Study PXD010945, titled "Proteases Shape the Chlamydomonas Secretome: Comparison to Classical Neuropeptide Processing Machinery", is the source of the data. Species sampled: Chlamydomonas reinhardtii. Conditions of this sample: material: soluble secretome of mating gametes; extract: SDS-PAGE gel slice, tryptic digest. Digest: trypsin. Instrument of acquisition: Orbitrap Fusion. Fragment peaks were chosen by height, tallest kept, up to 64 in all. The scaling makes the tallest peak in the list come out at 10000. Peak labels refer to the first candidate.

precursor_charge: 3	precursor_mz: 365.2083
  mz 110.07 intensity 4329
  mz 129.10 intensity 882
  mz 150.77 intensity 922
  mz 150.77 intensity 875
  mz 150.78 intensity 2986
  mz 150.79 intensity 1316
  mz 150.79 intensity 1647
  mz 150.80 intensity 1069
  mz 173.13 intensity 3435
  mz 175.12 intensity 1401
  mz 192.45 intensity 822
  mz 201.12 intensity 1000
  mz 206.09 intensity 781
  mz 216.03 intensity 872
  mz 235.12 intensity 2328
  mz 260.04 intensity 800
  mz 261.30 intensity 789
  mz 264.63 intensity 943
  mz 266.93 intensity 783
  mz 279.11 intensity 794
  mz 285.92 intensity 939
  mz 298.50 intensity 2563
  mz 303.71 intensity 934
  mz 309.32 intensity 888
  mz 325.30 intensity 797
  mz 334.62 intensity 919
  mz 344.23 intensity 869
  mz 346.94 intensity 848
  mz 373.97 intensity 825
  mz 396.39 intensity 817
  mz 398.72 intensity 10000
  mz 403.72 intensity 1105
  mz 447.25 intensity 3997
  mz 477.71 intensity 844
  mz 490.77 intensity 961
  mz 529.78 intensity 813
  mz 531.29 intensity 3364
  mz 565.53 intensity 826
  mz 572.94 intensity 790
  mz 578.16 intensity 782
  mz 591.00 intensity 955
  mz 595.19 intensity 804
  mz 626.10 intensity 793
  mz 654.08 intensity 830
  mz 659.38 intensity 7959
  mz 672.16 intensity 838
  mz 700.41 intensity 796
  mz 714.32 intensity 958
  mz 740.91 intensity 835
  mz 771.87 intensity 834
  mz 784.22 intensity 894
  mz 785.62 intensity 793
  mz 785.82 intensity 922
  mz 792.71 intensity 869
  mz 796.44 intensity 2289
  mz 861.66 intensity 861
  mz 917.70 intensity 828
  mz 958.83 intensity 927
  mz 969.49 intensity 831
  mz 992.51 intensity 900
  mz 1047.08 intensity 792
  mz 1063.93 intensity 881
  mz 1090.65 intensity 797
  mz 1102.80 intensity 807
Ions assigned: 175.12: y1 +R, 531.29: y4 +ENI, 659.38: y5 +K, 796.44: y6 +H, 398.72: y6²⁺, 447.25: y7²⁺ +P, 298.50: y7³⁺, 490.77: y8²⁺ +S, 201.12: b2 +LS, 173.13: a2, 235.12: internal PH, 110.07: immonium H
Shortlist:
- LSPHKENIR	0.99
Modifications: none
Monoisotopic mass: 1092.6040 Da
Precursor error: -0.8 ppm
Bond coverage: 6 of 8
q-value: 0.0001
Order not shown by the fragments: E6-I8